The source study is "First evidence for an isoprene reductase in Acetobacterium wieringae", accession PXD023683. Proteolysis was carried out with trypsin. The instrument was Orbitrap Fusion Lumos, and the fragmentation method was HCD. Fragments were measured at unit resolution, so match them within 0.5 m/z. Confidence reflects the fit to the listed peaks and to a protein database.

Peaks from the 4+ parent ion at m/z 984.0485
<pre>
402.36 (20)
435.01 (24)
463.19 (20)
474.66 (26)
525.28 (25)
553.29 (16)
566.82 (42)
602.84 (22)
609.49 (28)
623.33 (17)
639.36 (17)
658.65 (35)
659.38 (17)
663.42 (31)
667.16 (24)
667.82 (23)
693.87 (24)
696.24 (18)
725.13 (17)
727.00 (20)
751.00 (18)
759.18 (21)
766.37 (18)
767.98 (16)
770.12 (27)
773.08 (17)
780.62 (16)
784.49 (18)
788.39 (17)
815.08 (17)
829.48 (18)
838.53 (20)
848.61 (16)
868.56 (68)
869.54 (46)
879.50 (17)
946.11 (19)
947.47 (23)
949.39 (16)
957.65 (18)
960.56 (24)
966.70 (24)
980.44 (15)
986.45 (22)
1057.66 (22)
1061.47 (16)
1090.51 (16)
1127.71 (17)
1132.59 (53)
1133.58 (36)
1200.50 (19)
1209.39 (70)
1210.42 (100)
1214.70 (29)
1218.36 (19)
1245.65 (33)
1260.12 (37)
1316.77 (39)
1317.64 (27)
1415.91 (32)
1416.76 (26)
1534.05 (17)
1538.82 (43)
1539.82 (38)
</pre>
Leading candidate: AIPDHLAELGDLAVTPEANIIKLPNISASTPQLQAAIK
How sure: 0.90
Also possible: none in contention
Mods: none
Monoisotopic mass: 3932.1623 Da
Precursor mass error: +0.7 ppm
Explained intensity: 48%
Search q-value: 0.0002
Observed mass: 3932.165 Da
Fragment annotation:
402.36,y4
435.01,y8++
566.82,b11++
623.33,b12++
759.18,b15++
770.12,y15++
829.48,b8-H2O
868.56,y8
869.54,y8 13C
960.56,b9
1127.71,y11
1132.59,b11
1133.58,b11 13C
1209.39,y23++
1214.70,y12
1218.36,y35+++
1245.65,b12
1260.12,y24++
1316.77,b13
1317.64,b13 13C
1415.91,b14
1416.76,b14 13C
1538.82,y15
1539.82,y15 13C